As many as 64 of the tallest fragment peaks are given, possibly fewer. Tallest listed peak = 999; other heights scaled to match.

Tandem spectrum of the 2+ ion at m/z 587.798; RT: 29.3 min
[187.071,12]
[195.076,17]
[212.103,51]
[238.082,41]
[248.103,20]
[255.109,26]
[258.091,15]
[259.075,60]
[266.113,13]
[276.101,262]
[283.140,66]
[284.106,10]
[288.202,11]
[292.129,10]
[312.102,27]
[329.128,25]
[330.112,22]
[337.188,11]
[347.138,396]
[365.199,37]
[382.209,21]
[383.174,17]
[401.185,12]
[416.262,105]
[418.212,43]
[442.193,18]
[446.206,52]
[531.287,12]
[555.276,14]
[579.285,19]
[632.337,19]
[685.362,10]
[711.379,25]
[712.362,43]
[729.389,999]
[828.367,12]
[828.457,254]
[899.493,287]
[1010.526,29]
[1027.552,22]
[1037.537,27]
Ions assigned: {"y6": 729.389, "b3": 347.138, "y8": 899.493, "b2": 276.101, "y7": 828.457, "y3": 416.262, "b3-CH4SO": 283.140, "b2-NH3": 259.075, "b4": 446.206, "b2-CH4SO": 212.103, "a4": 418.212, "y6-NH3": 712.362, "y6++": 365.199, "y9-NH3": 1010.526, "b3-H2O": 329.128, "y6-H2O": 711.379, "y9": 1027.552, "b3-NH3": 330.112, "b4-CH4SO": 382.209, "a2": 248.103, "y5": 632.337, "precursor-NH3++": 579.285, "internal PTDQ": 442.193, "b2-H2O": 258.091, "internal PTDQL": 555.276, "y4": 531.287, "y2": 288.202}
Match: M[+15.9949]QAVPTDQLR
P(correct): 0.99
Modifications: oxidation on M1; Chemical formula: C48H83N15O17S; Theoretical neutral mass: 1173.5812 Da; Protein: Elongation factor G (fusA-2, Q8KG26); Residues: 1-10; Organism: Chlorobaculum tepidum

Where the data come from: organism=Chlorobaculum tepidum TLS. Sample conditions: material: extracellular sulfur globules; time: 20 hours post incubation. The peptides come from proteins digested with trypsin. Fragmentation | HCD.